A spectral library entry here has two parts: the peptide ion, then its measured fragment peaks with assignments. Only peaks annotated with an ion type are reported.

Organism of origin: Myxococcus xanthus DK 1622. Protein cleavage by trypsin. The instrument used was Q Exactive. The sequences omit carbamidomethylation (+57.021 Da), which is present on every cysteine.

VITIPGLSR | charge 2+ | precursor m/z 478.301
70.066; 384 imm P,
72.082; 435 imm V,
74.061; 31 imm T,
86.097; 1000 imm L/I,
112.087; 21 imm R-NH3,
143.118; 154 internal GL-CO,
155.081; 28 internal PG,
171.112; 31 internal GL,
175.119; 164 y1,
183.149; 221 internal IP-CO,
185.165; 750 a2,
187.144; 125 internal IT-CO,
197.129; 49 internal IT-H2O,
211.144; 55 internal IP,
213.160; 345 b2,
215.139; 78 internal IT,
265.158; 106 y5(2+),
268.166; 23 internal IPG,
296.197; 273 b3-H2O,
314.207; 163 b3,
355.198; 20 internal PGLS,
409.283; 33 b4-H2O,
432.255; 29 y4,
512.285; 71 y5-NH3,
529.309; 708 y5,
642.393; 79 y6,
743.440; 595 y7,
856.524; 21 y8
Estimated confidence: secure